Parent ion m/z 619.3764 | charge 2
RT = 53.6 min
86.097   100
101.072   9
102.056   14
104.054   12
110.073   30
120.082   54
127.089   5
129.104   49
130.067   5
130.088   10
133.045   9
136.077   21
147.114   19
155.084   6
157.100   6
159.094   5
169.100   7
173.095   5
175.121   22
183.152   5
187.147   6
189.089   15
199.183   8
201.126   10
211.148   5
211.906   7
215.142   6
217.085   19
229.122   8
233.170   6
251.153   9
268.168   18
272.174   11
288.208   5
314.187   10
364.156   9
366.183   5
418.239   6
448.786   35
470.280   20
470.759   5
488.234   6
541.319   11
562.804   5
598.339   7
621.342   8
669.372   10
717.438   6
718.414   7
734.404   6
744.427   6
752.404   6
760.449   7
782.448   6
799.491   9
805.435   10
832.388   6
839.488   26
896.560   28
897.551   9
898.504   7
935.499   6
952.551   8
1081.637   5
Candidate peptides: {"ATLLGLQAPPTR": 0.99}
PTMs: none
Calculated mass: 1236.7190 Da
Precursor error: +15.5 ppm
Backbone bonds with an ion: 8 of 11
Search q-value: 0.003
Neutral mass: 1236.738 Da
Cleavage: one end was not made by the enzyme
Order taken from the database: A1-T2, P9-T11
What each peak is: [(175.121, "y1"), (470.280, "y4"), (541.319, "y5"), (669.372, "y6"), (782.448, "y7"), (839.488, "y8"), (952.551, "y9"), (173.095, "b2"), (155.084, "b2-18"), (268.168, "b3-18"), (86.097, "imm(L/I)"), (101.072, "imm(Q)")]

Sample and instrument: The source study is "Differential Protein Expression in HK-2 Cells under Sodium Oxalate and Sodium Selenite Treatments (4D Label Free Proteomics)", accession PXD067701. Sample origin: Homo sapiens. Sample conditions: strain: HK-2; material: cells. Proteins were cut into peptides with trypsin. Instrument: Q Exactive; fragmentation: HCD.